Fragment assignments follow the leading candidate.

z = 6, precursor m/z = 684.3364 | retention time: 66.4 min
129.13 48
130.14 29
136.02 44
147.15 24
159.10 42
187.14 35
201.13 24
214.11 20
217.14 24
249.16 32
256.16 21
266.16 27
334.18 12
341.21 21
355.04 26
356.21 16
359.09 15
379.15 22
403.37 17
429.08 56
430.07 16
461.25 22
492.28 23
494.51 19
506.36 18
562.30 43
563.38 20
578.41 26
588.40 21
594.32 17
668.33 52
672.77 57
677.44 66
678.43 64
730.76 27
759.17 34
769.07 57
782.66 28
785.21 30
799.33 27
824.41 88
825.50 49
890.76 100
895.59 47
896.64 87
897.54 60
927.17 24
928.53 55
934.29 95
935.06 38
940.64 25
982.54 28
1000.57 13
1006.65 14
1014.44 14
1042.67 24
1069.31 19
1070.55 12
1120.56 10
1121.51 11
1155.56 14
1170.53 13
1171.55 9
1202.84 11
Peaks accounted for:
129.13  y1-H2O
147.15  y1
249.16  b2-NH3
266.16  b2
379.15  b3
461.25  y4
492.28  b4
562.30  y5
563.38  y5 M+1
677.44  y6
824.41  y7
825.50  y7 M+1
895.59  y8
896.64  b24+++
934.29  b25+++
982.54  y9
1170.53  y11
1171.55  y11 M+1
Candidate sequences:
* HQLLEADISAHEDRLKDLNSQADSLMTSSAFDTSQVK [98%]
Error: -0.2 ppm
Bonds covered: 13 of 36
From protein: Spectrin alpha chain, non-erythrocytic 1 (Sptan1, P16546)
Location: 1700-1736
Organism: Mus musculus

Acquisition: The biological material was derived from Mus musculus. Sample details: strain: TX1072 female embryonic stem cell line or derived clone; material: embryonic stem cell nuclear extract; extract: anti-FLAG immunoprecipitation, on-bead digest. The digesting enzyme was trypsin. Instrument and fragmentation method: Orbitrap Fusion, HCD. Fragments were measured at unit resolution, so match them within 0.5 m/z.